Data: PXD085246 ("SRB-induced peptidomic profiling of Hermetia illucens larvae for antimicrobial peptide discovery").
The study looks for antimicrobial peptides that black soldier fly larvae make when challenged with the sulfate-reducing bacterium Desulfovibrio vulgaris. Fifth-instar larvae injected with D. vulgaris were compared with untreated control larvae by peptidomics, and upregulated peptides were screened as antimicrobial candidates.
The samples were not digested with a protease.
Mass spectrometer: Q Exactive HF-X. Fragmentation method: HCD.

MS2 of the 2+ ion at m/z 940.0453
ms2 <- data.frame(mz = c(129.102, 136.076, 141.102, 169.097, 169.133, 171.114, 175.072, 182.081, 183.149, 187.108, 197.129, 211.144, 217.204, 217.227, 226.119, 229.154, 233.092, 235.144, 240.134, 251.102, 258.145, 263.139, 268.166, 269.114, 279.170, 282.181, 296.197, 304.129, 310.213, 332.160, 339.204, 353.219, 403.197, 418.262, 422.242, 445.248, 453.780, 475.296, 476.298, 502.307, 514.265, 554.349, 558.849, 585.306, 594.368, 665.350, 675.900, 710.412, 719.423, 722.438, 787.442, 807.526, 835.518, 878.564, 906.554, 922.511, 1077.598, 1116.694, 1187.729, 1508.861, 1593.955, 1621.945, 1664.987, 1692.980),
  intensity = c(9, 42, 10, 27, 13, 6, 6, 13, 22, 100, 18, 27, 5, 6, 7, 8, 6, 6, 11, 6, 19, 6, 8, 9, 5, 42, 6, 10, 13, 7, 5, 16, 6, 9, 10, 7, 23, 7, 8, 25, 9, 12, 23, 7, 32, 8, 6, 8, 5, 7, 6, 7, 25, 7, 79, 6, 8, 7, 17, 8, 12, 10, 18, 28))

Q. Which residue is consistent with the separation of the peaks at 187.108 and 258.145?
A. Measured gap 71.037 versus residue mass 71.037: a match to alanine (A).

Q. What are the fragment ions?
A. 136.076 imm(Y), 169.097 y2-H2O, 183.149 int PL-CO, 187.108 y2, 211.144 int PL, 233.092 int YS-H2O, 240.134 y3-H2O, 251.102 int YS, 258.145 y3, 282.181 int PAI, 353.219 y4-H2O, 445.248 int PLAY, 453.780 b10²⁺, 502.307 b11²⁺, 558.849 b12²⁺, 594.368 b13²⁺, 675.900 b14²⁺, 710.412 b15-H2O²⁺, 719.423 b15²⁺, 722.438 b8, 807.526 a9, 835.518 b9, 878.564 a10, 906.554 b10, 1116.694 b12, 1187.729 b13, 1508.861 b16, 1593.955 a17, 1621.945 b17, 1664.987 a18, 1692.980 b18

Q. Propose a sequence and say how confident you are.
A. {"AARLAAPAIAPLAYSAIAPA": 0.99}

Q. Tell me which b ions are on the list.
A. b8, b9, b10, b11, b12, b13, b14, b15, b16, b17 and b18.

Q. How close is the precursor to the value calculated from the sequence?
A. The m/z calculates to 940.0436, so the error is +1.8 ppm.